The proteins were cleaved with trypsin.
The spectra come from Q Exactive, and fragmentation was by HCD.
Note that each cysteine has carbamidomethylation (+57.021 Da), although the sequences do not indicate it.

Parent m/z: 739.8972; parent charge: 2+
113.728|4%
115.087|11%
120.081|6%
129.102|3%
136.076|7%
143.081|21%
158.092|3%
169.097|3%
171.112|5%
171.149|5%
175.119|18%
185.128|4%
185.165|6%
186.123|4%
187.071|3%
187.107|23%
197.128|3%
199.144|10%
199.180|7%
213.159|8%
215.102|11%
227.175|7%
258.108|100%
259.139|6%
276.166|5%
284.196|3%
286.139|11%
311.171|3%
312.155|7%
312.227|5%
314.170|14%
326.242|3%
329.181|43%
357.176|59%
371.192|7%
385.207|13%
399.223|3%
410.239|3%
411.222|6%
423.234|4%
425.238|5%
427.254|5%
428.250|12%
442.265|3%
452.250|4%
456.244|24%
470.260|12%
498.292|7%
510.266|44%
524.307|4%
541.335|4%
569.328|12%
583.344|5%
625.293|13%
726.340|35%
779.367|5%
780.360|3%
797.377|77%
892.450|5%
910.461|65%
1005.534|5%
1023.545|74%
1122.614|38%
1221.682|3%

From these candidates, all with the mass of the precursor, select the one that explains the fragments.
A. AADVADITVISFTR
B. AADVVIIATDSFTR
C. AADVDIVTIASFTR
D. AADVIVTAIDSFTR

B (AADVVIIATDSFTR).

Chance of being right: 0.99
Peak labels: b3 (258.11) | y7 (797.38) | y9 (1023.55) | y8 (910.46) | b4 (357.18) | y4 (510.27) | a4 (329.18) | y10 (1122.61) | y6 (726.34) | b5 (456.24) | int(DV-CO) (187.11) | b2 (143.08) | y1 (175.12) | int(DVV) (314.17) | y5 (625.29) | int(ADVV) (385.21) | a5 (428.25) | b6 (569.33) | int(ADV) (286.14) | a2 (115.09) | int(DV) (215.10) | int(VV) (199.14) | int(VI) (213.16) | int(II-CO) (199.18) | int(II) (227.18) | imm F (120.08) | int(VI-CO) (185.17) | y2-NH3 (259.14) | y7-H2O (779.37) | int(VVI) (312.23) | int(VV-CO) (171.15) | y9-H2O (1005.53) | int(DVVI) (427.25) | y2 (276.17) | y8-H2O (892.45) | y3 (423.23) | int(IA) (185.13) | a6 (541.34) | y11 (1221.68) | int(VII) (326.24) | y1-NH3 (158.09) | int(AD) (187.07)